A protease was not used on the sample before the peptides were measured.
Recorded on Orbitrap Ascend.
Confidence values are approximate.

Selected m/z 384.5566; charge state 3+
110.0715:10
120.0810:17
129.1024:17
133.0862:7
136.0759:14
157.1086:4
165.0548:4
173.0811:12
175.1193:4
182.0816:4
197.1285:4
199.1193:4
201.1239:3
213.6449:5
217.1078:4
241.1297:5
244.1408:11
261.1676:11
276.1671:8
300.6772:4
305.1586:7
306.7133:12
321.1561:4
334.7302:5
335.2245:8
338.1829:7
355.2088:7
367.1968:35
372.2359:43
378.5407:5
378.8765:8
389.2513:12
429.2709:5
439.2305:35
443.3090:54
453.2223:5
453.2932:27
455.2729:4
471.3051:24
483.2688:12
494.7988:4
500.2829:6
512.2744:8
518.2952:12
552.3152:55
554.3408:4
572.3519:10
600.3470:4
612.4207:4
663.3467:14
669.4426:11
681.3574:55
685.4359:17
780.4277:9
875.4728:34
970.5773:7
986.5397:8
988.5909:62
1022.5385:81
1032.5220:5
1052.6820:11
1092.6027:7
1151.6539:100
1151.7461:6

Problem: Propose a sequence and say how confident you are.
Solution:
#1 RSKVELTRY	99%

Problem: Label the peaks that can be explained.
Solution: 1151.6539: prec | 552.3152: y_4 | 681.3574: y_5 | 443.3090: a_4 | 372.2359: b_3 | 439.2305: y_3 | 453.2932: b_4-H2O | 471.3051: b_4 | 663.3467: y_5-H2O | 136.0759: imm. Y | 244.1408: b_2 | 572.3519: a_5 | 780.4277: y_6 | 378.8765: prec-NH3+++ | 355.2088: b_3-NH3 | 970.5773: b_8 | 338.1829: y_2 | 500.2829: internal ELTR | 600.3470: b_5 | 321.1561: y_2-NH3 | 300.6772: b_5++ | 182.0816: y_1

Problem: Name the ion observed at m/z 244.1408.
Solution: m/z 244.1408 is due to b_2, that is, the first 2 residues (RS), charge 1+.

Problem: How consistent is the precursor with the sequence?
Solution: theoretical_mz=384.5559; error=+1.8 ppm.